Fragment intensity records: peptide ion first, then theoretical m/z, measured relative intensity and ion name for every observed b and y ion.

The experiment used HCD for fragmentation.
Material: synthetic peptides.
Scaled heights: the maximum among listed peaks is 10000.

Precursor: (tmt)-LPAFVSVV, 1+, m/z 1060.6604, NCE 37
  (217.155,100) <y2>
  (343.254,10000) <b1>
  (440.307,1200) <b2>
  (511.344,3401) <b3>
  (658.413,3501) <b4>
  (718.413,100) <y7>
  (757.481,1200) <b5>
  (844.513,1000) <b6>

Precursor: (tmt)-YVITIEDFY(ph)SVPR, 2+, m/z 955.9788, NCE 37
  (175.119,3401) <y1>
  (272.172,7002) <y2>
  (371.240,1000) <y3>
  (393.234,9702) <b1>
  (458.272,800) <y4>
  (492.302,10000) <b2>
  (605.386,5498) <b3>
  (706.434,4399) <b4>
  (819.518,2000) <b5>
  (848.370,6602) <y6>
  (948.560,2100) <b6>
  (963.397,1500) <y7>
  (1063.587,3701) <b7>
  (1092.440,900) <y8>
  (1306.572,2200) <y10>
  (1419.656,1500) <y11>
  (1518.724,1600) <y12>

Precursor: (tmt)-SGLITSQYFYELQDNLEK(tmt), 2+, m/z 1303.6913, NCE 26
  (317.202,1300) <b1>
  (376.276,7700) <y1>
  (487.308,3201) <b3>
  (505.318,2300) <y2>
  (600.392,7598) <b4>
  (618.402,1100) <y3>
  (701.440,4199) <b5>
  (732.445,10000) <y4>
  (788.472,2300) <b6>
  (847.472,2500) <y5>
  (916.530,3301) <b7>
  (975.531,2300) <y6>
  (1079.593,3501) <b8>
  (1088.615,3401) <y7>
  (1217.657,1801) <y8>
  (1226.662,2800) <b9>
  (1380.721,1700) <y9>
  (1389.725,1500) <b10>

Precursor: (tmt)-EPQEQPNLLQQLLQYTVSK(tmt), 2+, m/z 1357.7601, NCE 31
  (359.213,6299) <b1>
  (376.276,2800) <y1>
  (463.308,4299) <y2>
  (562.376,1801) <y3>
  (584.324,1400) <b3>
  (663.424,3601) <y4>
  (713.367,4099) <b4>
  (826.487,4099) <y5>
  (841.425,10000) <b5>
  (937.551,1200) <y14²⁺>
  (954.546,3401) <y6>
  (1052.521,1300) <b7>
  (1067.630,2400) <y7>
  (1165.605,2300) <b8>
  (1178.657,5698) <y18²⁺>
  (1180.714,2400) <y8>
  (1278.689,2500) <b9>
  (1308.772,1500) <y9>
  (1406.748,1500) <b10>
  (1436.831,1600) <y10>
  (1534.806,700) <b11>
  (1549.915,1300) <y11>
  (1874.095,2100) <y14>

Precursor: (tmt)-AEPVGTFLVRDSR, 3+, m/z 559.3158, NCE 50
  (175.119,3601) <y1>
  (262.151,10000) <y2>
  (301.207,5000) <b1>
  (373.219,100) <y6²⁺>
  (377.178,900) <y3>
  (430.250,10000) <b2>
  (527.303,2200) <b3>
  (623.849,200) <y11²⁺>
  (626.371,1000) <b4>
  (683.393,1500) <b5>
  (784.440,700) <b6>
  (931.509,200) <b7>
  (993.548,200) <y8>
  (1044.593,100) <b8>

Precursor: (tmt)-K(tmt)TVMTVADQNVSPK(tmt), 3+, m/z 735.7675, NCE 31
  (237.168,300) <y2²⁺>
  (280.684,100) <y3²⁺>
  (294.218,100) <b1²⁺>
  (344.742,200) <b2²⁺>
  (376.276,1700) <y1>
  (394.276,700) <b3²⁺>
  (459.796,1200) <b4²⁺>
  (473.328,7300) <y2>
  (510.320,3401) <b5²⁺>
  (559.854,4199) <b6²⁺>
  (560.361,10000) <y3>
  (587.428,300) <b1>
  (595.373,3401) <b7²⁺>
  (652.886,8701) <b8²⁺>
  (659.429,2700) <y4>
  (688.476,200) <b2>
  (716.915,5601) <b9²⁺>
  (773.472,2800) <y5>
  (773.937,8599) <b10²⁺>
  (787.544,400) <b3>
  (823.471,3401) <b11²⁺>
  (866.987,1400) <b12²⁺>
  (901.530,1100) <y6>
  (918.585,500) <b4>
  (1016.557,1300) <y7>
  (1019.632,600) <b5>
  (1087.594,1000) <y8>
  (1118.701,700) <b6>
  (1186.663,200) <y9>
  (1189.738,700) <b7>
  (1287.711,200) <y10>
  (1304.765,1000) <b8>
  (1418.751,100) <y11>
  (1432.823,200) <b9>
  (1546.866,200) <b10>

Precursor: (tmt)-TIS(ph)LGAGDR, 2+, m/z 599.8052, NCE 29
  (175.119,10000) <y1>
  (290.146,600) <y2>
  (331.218,2200) <b1>
  (347.167,1400) <y3>
  (418.204,1300) <y4>
  (444.302,1500) <b2>
  (475.226,2600) <y5>
  (588.310,6602) <y6>
  (724.384,400) <b4>
  (781.406,900) <b5>
  (852.443,500) <b6>
  (1024.491,1000) <b8>

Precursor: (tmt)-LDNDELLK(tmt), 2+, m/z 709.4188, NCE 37
  (343.254,2400) <b1>
  (376.276,10000) <y1>
  (458.281,5698) <b2>
  (489.360,4199) <y2>
  (572.324,1100) <b3>
  (602.444,3301) <y3>
  (687.351,5601) <b4>
  (731.486,4800) <y4>
  (816.394,5298) <b5>
  (846.513,500) <y5>
  (929.478,3799) <b6>
  (960.556,2500) <y6>
  (1042.562,2300) <b7>
  (1075.583,1600) <y7>

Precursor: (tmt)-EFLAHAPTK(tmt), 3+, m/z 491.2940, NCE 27
  (287.692,2000) <y3²⁺>
  (323.210,500) <y4²⁺>
  (376.276,600) <y1>
  (391.740,500) <y5²⁺>
  (414.234,8799) <b5²⁺>
  (449.753,5801) <b6²⁺>
  (477.323,700) <y2>
  (506.281,200) <b2>
  (574.376,10000) <y3>
  (619.365,600) <b3>
  (645.413,1801) <y4>
  (690.402,4900) <b4>
  (827.461,700) <b5>
  (898.498,600) <b6>

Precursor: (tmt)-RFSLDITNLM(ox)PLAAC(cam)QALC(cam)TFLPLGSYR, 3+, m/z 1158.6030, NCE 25
  (175.119,800) <y1>
  (424.745,1801) <b5²⁺>
  (645.374,1899) <b9²⁺>
  (692.373,10000) <y6>
  (718.892,5000) <b10²⁺>
  (805.457,1801) <y7>
  (823.961,3101) <b12²⁺>
  (859.479,3799) <b13²⁺>
  (894.998,2400) <b14²⁺>
  (952.525,1300) <y8>
  (975.013,2000) <b15²⁺>
  (1019.516,2900) <y18²⁺>
  (1039.042,2300) <b16²⁺>
  (1053.573,2500) <y9>
  (1074.561,3601) <b17²⁺>
  (1131.103,4199) <b18²⁺>
  (1211.118,1600) <b19²⁺>
  (1213.603,3401) <y10>
  (1261.642,1400) <b20²⁺>
  (1289.741,800) <b9>
  (1313.663,800) <y23²⁺>
  (1326.688,2400) <y11>
  (1335.176,1899) <b21²⁺>
  (1391.718,4500) <b22²⁺>
  (1397.725,900) <y12>
  (1436.777,1700) <b10>
  (1525.783,800) <y13>
  (1756.851,1000) <y15>

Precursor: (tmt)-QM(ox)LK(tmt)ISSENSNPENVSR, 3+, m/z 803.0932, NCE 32
  (544.849,5000) <b5²⁺>
  (701.358,5000) <y6>
  (753.424,10000) <b9²⁺>
  (853.961,10000) <b11²⁺>

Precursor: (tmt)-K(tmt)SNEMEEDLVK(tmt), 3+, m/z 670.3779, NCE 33
  (376.276,3701) <y1>
  (394.755,500) <b3²⁺>
  (459.276,2600) <b4²⁺>
  (475.344,2300) <y2>
  (524.797,1700) <b5²⁺>
  (587.428,400) <b1>
  (588.428,2600) <y3>
  (589.318,3000) <b6²⁺>
  (653.839,2700) <b7²⁺>
  (703.455,1600) <y4>
  (711.353,10000) <b8²⁺>
  (711.853,3000) <y10²⁺>
  (767.895,2600) <b9²⁺>
  (817.429,1500) <b10²⁺>
  (832.498,1300) <y5>
  (961.540,900) <y6>
  (1092.581,800) <y7>
  (1421.698,200) <b8>
  (1422.698,200) <y10>
  (1633.851,200) <b10>

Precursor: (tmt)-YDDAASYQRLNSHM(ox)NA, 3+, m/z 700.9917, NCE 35
  (204.098,700) <y2>
  (351.133,1200) <y3>
  (393.234,1200) <b1>
  (488.192,500) <y4>
  (508.260,4900) <b2>
  (623.287,4199) <b3>
  (625.291,400) <y10²⁺>
  (650.312,9302) <b9²⁺>
  (694.325,1801) <b4>
  (706.854,700) <b10²⁺>
  (763.875,4299) <b11²⁺>
  (765.362,2100) <b5>
  (807.391,10000) <b12²⁺>
  (852.394,1600) <b6>
  (875.921,4199) <b13²⁺>
  (1015.457,400) <b7>

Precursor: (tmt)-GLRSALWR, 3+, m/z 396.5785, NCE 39
  (175.119,8198) <y1>
  (237.645,200) <y3²⁺>
  (278.692,2800) <b3²⁺>
  (287.192,3601) <b1>
  (322.208,1300) <b4²⁺>
  (357.727,3000) <b5²⁺>
  (361.198,4700) <y2>
  (394.730,300) <y6²⁺>
  (400.276,10000) <b2>
  (414.269,2500) <b6²⁺>
  (451.272,400) <y7²⁺>
  (474.282,3601) <y3>
  (545.319,2800) <y4>
  (632.352,3501) <y5>
  (643.409,300) <b4>
  (714.446,300) <b5>
  (827.530,300) <b6>